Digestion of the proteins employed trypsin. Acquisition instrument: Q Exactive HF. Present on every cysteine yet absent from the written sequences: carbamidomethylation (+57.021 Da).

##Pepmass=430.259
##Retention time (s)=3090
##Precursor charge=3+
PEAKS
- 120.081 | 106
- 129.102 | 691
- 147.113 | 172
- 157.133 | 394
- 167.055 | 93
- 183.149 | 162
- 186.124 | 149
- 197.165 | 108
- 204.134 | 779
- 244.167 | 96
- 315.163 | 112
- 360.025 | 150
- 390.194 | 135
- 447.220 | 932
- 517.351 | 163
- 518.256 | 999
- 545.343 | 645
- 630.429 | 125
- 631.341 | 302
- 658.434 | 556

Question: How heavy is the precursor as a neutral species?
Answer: Mass (neutral) 1287.755 Da, computed as (m/z − 1.00728) × 3.

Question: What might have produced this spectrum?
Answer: {"KVFGIILAGGEGK": "99%"}

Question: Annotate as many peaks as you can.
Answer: 120.08 Imm-F, 129.10 y1-H2O, 147.11 y1, 186.12 y2-H2O, 204.13 y2, 315.16 y3-H2O, 390.19 y4, 447.22 y5, 517.35 a5, 518.26 y6, 545.34 b5, 630.43 a6, 631.34 y7, 658.43 b6

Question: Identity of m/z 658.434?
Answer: The peak at m/z 658.434 comes from b6, that is, the first 6 residues (KVFGII), charge 1+.

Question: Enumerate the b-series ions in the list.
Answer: b5 and b6.

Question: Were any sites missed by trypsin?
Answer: The enzyme failed to cut after K1, giving a count of 1.